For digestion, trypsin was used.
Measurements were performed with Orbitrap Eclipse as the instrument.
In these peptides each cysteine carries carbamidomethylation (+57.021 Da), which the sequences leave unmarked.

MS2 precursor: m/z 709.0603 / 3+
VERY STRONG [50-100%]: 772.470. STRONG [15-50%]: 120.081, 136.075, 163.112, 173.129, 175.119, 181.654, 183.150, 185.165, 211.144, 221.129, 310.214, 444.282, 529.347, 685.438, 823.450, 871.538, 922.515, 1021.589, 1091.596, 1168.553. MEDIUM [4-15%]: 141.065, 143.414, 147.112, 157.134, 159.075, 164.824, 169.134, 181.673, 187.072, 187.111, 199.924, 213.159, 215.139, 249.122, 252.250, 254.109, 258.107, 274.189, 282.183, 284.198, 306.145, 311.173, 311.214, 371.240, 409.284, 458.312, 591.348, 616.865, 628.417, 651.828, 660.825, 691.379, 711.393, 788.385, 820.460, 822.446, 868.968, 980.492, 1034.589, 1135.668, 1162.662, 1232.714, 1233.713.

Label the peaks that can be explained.
175.12: y1 +R, 274.19: y2 +V, 458.31: y4 +AL, 529.35: y5 +A, 628.42: y6 +V, 685.44: y7 +G, 772.47: y8 +S, 871.54: y9 +V, 1162.66: y12 +AGY, 213.16: b2 +LV, 284.20: b3 +A, 185.17: a2, 306.15: int YAA, 136.08: immonium Y

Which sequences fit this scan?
{"LVALSGTSYAAGYVSGVAALVR": "very strong, 99%"}

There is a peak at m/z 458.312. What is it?
The peak at m/z 458.312 is y4: the last 4 residues (ALVR), charge 1+.

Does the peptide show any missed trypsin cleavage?
None.

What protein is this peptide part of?
Mycosin-3 (mycP3, O53695), residues 335 to 356.

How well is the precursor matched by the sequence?
From the calculated m/z, 709.0599, an error of +0.5 ppm follows.